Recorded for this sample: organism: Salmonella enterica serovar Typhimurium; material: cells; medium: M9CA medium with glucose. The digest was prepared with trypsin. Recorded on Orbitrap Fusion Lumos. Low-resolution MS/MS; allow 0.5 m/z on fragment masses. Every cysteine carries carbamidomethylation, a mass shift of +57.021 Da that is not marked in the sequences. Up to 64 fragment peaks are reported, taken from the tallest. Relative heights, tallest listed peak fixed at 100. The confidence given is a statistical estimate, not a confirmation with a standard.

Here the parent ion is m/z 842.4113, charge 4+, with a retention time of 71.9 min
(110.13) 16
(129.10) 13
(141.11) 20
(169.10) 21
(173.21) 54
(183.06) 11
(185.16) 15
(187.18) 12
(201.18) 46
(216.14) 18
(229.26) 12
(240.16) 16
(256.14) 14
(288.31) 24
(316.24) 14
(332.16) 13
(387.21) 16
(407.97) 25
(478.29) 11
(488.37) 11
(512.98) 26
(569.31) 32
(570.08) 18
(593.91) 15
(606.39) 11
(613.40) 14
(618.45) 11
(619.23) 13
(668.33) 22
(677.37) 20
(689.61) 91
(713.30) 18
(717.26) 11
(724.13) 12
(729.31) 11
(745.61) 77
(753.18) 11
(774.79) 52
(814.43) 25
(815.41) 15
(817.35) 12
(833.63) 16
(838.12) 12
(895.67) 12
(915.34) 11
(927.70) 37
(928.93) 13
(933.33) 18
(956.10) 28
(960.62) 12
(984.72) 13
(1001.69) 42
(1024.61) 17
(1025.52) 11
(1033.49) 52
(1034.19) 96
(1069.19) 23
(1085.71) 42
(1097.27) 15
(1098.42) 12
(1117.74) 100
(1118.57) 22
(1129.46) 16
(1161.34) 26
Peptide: VTGETNTDDLSPAPDAW[+3.9949]SRPDIPLHAQAM[+15.9949]LK
Confidence: moderate, 80%
Observed mass: 3365.616 Da
Labelled peaks: {"y4": 478.29, "y5": 606.39, "y6": 677.37, "y7": 814.43, "y7(2+)": 407.97, "y9": 1024.61, "y9(2+)": 512.98, "y10(2+)": 569.31, "y18(2+)": 1033.49, "y18(3+)": 689.61, "y19(2+)": 1069.19, "y19(3+)": 713.30, "y20(2+)": 1117.74, "y20(3+)": 745.61, "y21(2+)": 1161.34, "y21(3+)": 774.79, "y26(3+)": 960.62, "b2": 201.18, "b4": 387.21, "b5": 488.37, "b9": 933.33, "y1-H2O": 129.10, "b2-H2O": 183.06, "a2": 173.21, "b9-H2O or b26-H2O(3+)": 915.34, "y16(2+) or y8": 927.70, "parent-H2O(4+)": 838.12, "immonium H": 110.13, "y7 M+1": 815.41, "y9 M+1": 1025.52}